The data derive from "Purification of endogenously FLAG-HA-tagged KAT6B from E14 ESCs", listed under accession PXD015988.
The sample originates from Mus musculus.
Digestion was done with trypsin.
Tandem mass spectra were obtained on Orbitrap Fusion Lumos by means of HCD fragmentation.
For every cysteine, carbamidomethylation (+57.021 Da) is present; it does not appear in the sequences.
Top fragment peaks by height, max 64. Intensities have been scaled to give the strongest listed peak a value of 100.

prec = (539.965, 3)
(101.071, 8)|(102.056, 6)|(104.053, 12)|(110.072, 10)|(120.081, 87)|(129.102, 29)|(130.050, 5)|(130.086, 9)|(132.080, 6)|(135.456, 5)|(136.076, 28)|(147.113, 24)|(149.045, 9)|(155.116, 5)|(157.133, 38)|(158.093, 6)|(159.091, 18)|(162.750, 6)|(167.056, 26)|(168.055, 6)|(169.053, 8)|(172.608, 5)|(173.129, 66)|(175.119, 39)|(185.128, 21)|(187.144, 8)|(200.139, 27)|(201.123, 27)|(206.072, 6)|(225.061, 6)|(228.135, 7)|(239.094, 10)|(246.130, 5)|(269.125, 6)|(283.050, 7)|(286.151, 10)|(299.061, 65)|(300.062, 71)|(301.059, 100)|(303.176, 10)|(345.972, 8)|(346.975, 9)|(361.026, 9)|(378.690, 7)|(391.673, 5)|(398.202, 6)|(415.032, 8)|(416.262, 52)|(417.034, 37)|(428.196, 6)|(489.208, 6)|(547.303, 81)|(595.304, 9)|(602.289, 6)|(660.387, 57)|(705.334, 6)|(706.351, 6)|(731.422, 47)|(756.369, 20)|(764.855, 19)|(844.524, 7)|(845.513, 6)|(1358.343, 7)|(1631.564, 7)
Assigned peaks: 547.303 -> y4 | 173.129 -> a2 | 660.387 -> y5 | 416.262 -> y3 | 731.422 -> y6 | 175.119 -> y1 | 201.123 -> b2 | 756.369 -> b7-H2O | 104.053 -> immonium M | 303.176 -> y2 | 286.151 -> y2-NH3 | 101.071 -> immonium Q | 489.208 -> b4 | 602.289 -> b5 | 158.093 -> y1-NH3
Sequence: TVQCIATIALMIQR
Certainty: 99%
Elemental formula: C69H124N20O20S2
Intensity explained: 35%
Bond coverage: 9 of 13
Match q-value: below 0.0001